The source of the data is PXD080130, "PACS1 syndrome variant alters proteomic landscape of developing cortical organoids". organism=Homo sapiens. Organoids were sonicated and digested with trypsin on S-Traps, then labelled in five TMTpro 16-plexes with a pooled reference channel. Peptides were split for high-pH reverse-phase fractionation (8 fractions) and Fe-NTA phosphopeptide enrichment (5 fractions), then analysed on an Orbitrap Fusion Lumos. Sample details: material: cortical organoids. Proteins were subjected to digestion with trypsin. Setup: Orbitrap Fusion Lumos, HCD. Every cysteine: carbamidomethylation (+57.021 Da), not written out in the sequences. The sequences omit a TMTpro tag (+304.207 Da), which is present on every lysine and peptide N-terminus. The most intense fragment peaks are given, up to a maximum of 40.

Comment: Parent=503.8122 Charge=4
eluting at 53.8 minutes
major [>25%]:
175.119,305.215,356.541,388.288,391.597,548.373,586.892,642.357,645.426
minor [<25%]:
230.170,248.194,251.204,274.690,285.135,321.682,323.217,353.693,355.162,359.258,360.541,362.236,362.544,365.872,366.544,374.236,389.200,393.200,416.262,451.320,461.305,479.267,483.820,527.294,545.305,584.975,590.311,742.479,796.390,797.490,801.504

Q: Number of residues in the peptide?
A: 9 residues long.

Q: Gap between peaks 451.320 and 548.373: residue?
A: Subtraction gives 97.053, which matches the residue mass of proline (P) (97.053).

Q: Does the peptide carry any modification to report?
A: Yes, the following: phosphorylation on S5.

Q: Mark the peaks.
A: 451.32 is y1, 548.37 is y2, 274.69 is y2^2, 645.43 is y3, 323.22 is y3^2, 742.48 is y4, 586.89 is b5-H3PO4^2, 305.22 is cleaved tag

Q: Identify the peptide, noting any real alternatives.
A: LRPKS[Phospho]PPPK
Assignment confidence: very strong

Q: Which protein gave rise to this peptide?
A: N(6)-adenosine-methyltransferase non-catalytic subunit METTL14 (METTL14, Q9HCE5), residues 395 to 403.

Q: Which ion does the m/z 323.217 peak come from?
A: Ion y3^2 is the peak at m/z 323.217: the last 3 residues (PPK), charge 2+.

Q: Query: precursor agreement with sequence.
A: theoretical_mz=503.8114; error=+1.6 ppm.